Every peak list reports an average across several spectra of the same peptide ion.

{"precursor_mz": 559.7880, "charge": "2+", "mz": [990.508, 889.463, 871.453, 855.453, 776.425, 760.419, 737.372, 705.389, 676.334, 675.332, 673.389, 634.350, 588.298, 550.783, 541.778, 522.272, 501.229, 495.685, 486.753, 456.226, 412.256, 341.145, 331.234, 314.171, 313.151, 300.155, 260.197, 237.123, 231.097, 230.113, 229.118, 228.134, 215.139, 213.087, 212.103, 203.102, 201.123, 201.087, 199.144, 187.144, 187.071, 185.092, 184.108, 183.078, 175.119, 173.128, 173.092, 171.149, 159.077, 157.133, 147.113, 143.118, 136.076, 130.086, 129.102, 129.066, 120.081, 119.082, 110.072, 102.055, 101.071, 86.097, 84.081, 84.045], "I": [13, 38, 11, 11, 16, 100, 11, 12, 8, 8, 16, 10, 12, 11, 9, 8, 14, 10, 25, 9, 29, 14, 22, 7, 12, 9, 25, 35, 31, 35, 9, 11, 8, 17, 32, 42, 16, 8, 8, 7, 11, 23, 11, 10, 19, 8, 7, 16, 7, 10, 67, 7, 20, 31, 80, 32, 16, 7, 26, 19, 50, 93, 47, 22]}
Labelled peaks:
- y1, 147.11
- y2, 260.20
- y3, 331.23
- y6, 673.39
- y7, 760.42
- y8, 889.46
- y9, 990.51
- b2, 129.07
- b3, 230.11
- y1-H2O, 129.10
- y1-NH3, 130.09
- y8-H2O, 871.45
- y9-H2O++, 486.75
- y10-H2O++, 522.27
- b3-H2O, 212.10
- b4-H2O, 341.15
- a2, 101.07
- parent-H2O++, 550.78
- internal AT, 173.09
- internal TE-CO, 203.10
- internal TE-H2O, 213.09
- internal NL, 228.13
- internal TE, 231.10
- internal NLAI, 412.26
- Imm-E-H2O, 84.05
- Imm-K-NH3, 84.08
- Imm-L/I, 86.10
- Imm-E, 102.06
Sequences that fit:
- GATESDNLAIK (99%)
Mods: none; Calculated monoisotopic mass: 1117.5615 Da; Cleavages seen: 7 of 10; Protein match: Cysteine desulfurase IscS (iscS, P0A6B7); Position in protein: 74-84; Stretches of unproven order: G1-A2, D6-L8

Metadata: Sampled organism(s): Escherichia coli. Fragmentation mode: HCD.